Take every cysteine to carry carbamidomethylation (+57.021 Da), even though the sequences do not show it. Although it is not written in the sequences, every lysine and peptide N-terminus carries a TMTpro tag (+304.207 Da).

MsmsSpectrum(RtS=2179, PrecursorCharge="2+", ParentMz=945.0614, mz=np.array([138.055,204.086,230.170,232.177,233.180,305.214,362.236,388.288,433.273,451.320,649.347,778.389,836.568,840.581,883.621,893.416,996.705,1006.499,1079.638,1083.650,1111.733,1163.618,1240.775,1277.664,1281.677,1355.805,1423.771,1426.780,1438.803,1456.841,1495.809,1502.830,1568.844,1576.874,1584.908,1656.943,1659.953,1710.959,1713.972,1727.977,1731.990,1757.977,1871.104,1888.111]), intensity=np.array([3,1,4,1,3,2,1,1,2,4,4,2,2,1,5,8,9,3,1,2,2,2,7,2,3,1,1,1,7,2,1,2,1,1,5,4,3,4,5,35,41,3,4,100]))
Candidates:
1. GATDEDIKK (0.99)
Mods: only the fixed ones
Molecular formula: C64[13C]21H144N14[15N]6O26
Theoretical neutral mass: 1888.1087 Da
Precursor mass error: -0.3 ppm
Explained intensity: 20%
Bonds covered: 8 of 8
From protein: DnaJ (Hsp40) homolog, subfamily B, member 4 (Dnajb4, A0A9K3Y755)
Order not shown by the fragments: none
Peak labels: y1 451.320 | y2 883.621 | y3 996.705 | y4 1111.733 | y5 1240.775 | y6 1355.805 | y7 1456.841 | b1 362.236 | b2 433.273 | b4 649.347 | b5 778.389 | b6 893.416 | b7 1006.499 | b8 1438.803 | whole tag 305.214

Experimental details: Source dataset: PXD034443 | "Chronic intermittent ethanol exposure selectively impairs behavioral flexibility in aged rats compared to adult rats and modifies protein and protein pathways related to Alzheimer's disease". Biological source: Rattus norvegicus. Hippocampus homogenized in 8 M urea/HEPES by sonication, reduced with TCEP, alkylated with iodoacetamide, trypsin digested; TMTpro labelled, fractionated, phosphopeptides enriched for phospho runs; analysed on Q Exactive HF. Sample details: material: hippocampus; time: aged (70 weeks old at start); tmt mix: ethanol gavage and water gavage rats; fraction: 23. The proteins were cleaved with trypsin. Acquisition was done on Q Exactive HF.